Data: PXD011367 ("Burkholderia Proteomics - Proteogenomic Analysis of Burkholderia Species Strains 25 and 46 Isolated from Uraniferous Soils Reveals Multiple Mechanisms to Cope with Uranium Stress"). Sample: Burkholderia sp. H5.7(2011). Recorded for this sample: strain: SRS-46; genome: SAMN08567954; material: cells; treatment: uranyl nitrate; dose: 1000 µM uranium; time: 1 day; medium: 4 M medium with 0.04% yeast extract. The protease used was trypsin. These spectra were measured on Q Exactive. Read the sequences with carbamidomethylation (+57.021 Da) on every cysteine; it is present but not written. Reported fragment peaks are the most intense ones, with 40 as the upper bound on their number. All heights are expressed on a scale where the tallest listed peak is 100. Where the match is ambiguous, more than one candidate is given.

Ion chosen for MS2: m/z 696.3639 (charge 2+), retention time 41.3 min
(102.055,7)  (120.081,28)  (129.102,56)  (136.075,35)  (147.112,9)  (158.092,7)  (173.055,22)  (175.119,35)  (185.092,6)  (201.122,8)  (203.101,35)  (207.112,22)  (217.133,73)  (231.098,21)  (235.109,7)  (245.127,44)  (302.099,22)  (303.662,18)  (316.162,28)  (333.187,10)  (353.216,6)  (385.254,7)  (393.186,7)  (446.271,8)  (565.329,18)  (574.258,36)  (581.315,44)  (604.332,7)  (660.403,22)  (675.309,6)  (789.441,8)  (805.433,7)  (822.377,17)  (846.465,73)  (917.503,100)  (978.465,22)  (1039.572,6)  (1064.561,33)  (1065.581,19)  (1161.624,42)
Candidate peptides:
#1 TEPFAGETLLSAR [0.99]
Molecular formula: C61H98N16O21
Monoisotopic mass: 1390.7092 Da
Bond coverage: 8 of 12
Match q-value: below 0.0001
Measured neutral mass: 1390.713 Da
Residues the ladder does not order: T1-E2, P3-F4, T8-L9, S11-A12
Explained peaks:
175.119 y1
333.187 y3
446.271 y4
660.403 y6
789.441 y7
846.465 y8
917.503 y9
1161.624 y11
581.315 y11++
231.098 b2
158.092 y1-NH3
316.162 y3-NH3
203.101 a2
201.122 internal-LS
217.133 internal-PF-CO
245.127 internal-PF
102.055 Imm-E
120.081 Imm-F